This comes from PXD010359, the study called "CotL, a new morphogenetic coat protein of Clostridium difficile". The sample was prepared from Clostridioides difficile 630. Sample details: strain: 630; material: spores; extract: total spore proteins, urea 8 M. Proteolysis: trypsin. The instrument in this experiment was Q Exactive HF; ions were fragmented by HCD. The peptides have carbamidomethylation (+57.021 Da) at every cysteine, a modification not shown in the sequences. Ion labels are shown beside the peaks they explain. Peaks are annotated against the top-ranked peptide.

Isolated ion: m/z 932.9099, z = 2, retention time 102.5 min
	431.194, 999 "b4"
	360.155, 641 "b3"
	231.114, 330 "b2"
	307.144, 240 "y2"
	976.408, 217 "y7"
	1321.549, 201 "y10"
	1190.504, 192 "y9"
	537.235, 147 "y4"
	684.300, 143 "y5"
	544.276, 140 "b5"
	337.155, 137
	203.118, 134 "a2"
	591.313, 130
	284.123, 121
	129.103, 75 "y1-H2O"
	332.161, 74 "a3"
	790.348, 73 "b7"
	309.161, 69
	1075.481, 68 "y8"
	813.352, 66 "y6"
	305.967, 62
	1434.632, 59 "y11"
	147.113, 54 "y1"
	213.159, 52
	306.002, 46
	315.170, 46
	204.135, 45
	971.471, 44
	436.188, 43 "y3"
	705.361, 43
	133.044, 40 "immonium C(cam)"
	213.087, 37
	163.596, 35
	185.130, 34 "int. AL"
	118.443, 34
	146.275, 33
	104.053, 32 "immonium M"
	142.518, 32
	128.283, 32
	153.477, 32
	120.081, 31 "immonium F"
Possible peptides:
  (+26.02)-FGEALMDVYEFTECK (confidence 90%)
Modified residues: an acetaldehyde adduct on the N-terminus; Theoretical neutral mass: 1863.8059 Da; Bond coverage: 13 of 14; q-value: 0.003; From protein: Spore-coat protein, manganese catalase (cotCB, Q189E4); Protein positions: 173-187; Protein's organism: Clostridioides difficile; Observed mass: 1863.805 Da; Order taken from the database: F1-G2